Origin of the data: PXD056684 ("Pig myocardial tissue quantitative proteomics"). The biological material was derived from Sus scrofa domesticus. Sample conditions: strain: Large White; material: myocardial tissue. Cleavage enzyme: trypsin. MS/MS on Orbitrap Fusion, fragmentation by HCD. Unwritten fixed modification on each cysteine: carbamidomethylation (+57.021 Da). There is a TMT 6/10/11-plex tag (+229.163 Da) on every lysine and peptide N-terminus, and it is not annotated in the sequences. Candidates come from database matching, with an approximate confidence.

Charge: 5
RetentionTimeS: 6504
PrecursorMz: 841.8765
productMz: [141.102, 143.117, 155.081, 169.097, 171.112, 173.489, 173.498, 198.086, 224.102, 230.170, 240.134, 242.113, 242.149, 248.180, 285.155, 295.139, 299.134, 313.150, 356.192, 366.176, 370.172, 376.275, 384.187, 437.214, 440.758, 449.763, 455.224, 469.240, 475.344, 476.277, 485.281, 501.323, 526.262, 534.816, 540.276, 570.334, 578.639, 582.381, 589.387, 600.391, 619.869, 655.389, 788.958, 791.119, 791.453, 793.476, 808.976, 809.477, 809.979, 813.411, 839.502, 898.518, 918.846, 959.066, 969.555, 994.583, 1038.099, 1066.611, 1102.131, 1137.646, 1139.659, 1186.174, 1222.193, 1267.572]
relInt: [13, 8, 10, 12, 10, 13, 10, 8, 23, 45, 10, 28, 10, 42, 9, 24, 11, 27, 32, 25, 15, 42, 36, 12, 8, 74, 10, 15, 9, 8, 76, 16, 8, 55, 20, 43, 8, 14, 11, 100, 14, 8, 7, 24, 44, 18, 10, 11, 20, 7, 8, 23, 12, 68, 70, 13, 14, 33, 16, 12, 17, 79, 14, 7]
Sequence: LASVPSGGAVAVAAAPGSAAPAAGSAPAAAEEKKEEK 90%
Modifications: only the fixed ones | Mass error: -1.3 ppm | Matched intensity: 56% | Neutral mass: 4204.346 Da | Residues the ladder does not order: L1-S3, P5-G8, V10-A11, V12-A15, P16-A20, P27-A29, A30-E36
Fragment matches: y1 at 376.275, y8(2+) at 839.502, y11(2+) at 959.066, y12(2+) at 994.583, y13(2+) at 1038.099, y14(2+) at 1066.611, y15(2+) at 1102.131, y16(2+) at 1137.646, y17(2+) at 1186.174, y17(3+) at 791.119, y22(3+) at 918.846, b3 at 501.323, b4 at 600.391, b8 at 898.518, b9 at 969.555, b11 at 1139.659, b4-18 at 582.381, PSG-18 internal at 224.102, AAP internal at 240.134, PSG internal at 242.113, AVA internal at 242.149, GGAV internal at 285.155, PSGG internal at 299.134, APGS internal at 313.150, PSGGA internal at 370.172, PGSAA internal at 384.187, PAAGSA internal at 455.224, PSGGAV internal at 469.240, intact tag at 230.170, y17(3+) M+1 at 791.453